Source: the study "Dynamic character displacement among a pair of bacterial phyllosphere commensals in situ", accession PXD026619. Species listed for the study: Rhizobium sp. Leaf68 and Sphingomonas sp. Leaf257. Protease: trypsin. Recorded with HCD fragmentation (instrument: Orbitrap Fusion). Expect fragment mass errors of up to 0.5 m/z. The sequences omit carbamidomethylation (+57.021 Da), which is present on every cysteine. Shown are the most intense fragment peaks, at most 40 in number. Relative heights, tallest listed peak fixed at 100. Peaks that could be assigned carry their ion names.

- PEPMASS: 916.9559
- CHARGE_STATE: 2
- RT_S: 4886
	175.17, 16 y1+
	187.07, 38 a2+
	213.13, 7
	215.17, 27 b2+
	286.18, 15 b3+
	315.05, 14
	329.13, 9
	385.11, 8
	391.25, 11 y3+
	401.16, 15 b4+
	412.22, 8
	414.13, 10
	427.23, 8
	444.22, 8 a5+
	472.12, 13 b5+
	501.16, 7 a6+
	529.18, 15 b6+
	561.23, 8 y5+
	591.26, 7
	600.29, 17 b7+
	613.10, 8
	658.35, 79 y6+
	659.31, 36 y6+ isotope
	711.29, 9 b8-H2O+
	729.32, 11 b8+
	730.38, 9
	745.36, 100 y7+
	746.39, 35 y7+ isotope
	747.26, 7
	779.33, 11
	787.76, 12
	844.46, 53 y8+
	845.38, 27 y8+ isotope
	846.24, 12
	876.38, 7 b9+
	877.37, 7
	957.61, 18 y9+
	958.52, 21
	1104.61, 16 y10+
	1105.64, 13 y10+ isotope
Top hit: DVADAGAEFIVSPGLTDR, near certain, 99%
Modifications: none
Elemental formula: C79H125N21O29
Error: +1.1 ppm
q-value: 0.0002
Precursor neutral mass: 1831.897 Da
Stretches of unproven order: D1-V2, G14-L15, T16-D17